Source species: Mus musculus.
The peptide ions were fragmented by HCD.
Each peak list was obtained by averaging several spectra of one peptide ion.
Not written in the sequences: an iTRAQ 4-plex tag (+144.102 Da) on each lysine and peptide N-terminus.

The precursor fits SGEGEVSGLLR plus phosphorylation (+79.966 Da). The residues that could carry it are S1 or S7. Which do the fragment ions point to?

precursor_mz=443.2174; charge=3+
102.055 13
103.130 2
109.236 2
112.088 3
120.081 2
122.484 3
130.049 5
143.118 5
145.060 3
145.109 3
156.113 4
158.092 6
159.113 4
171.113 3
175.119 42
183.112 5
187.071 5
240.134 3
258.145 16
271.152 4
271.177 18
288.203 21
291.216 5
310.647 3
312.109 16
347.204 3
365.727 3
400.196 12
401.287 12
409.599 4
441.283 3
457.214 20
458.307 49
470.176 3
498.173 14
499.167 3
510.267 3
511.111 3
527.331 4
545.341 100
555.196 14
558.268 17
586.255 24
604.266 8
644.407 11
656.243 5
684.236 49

Judged by b1 at 312.109, y5 at 545.341 and b5 at 684.236, the fit is to S1 and not to S7. The site turns out to be S1: S[Phospho]GEGEVSGLLR.

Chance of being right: 0.99
Peak assignments: y1 175.12, y2 288.20, y3 401.29, y4 458.31, y5 545.34, y6 644.41, b1 312.11, b3 498.17, b4 555.20, b5 684.24, y1-17 158.09, y2-17 271.18, y4-17 441.28, y5-18 527.33, b2-98 271.15, b3-98 400.20, b4-98 457.21, b5-98 586.26, a3 470.18, a5 656.24, int. GL-28 143.12, int. SG 145.06, int. GL 171.11, int. GE 187.07, int. SGL-18 240.13, int. SGL 258.15, imm(E) 102.06, imm(R-17) 112.09, tag ion 145.11